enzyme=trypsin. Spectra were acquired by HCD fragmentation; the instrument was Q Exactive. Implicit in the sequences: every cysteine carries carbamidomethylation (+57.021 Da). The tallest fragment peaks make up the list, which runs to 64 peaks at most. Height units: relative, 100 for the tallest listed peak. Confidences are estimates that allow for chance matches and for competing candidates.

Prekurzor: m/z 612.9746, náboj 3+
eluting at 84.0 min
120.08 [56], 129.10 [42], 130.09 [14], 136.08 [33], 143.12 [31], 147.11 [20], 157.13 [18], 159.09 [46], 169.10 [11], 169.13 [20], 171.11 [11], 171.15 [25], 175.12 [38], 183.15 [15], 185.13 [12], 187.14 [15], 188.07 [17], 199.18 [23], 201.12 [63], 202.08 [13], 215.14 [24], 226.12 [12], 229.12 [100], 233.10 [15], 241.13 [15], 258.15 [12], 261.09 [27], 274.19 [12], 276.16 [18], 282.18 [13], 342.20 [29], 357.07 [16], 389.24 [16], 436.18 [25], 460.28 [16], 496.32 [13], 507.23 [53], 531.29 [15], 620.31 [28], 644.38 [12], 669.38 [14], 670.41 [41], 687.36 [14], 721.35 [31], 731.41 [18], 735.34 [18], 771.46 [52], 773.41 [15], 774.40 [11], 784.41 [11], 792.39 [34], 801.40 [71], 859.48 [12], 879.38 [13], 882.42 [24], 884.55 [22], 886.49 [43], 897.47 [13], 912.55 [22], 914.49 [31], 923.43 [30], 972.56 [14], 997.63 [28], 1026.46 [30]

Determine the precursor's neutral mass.
Subtract 1.00728 from the m/z and multiply the result by 3: 1835.902 Da.

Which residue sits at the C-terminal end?
K, that is, lysine.

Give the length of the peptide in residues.
Length: 17 residues.

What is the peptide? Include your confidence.
TRPAFGGNLMATIACEK
Estimated confidence: 0.99

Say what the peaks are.
120.08 = imm(F) | 129.10 = y1-H2O | 130.09 = y1-NH3 | 147.11 = y1 | 241.13 = b2-NH3 | 258.15 = y2-H2O | 276.16 = y2 | 436.18 = y3 | 507.23 = y4 | 620.31 = y5 | 687.36 = b7 | 721.35 = y6 | 773.41 = a8 | 792.39 = y7 | 801.40 = b8 | 886.49 = a9 | 897.47 = b9-NH3 | 914.49 = b9 | 923.43 = y8

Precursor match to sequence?
The calculated m/z is 612.9747, so the error is -0.1 ppm.

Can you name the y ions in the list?
y1, y2, y3, y4, y5, y6, y7 and y8.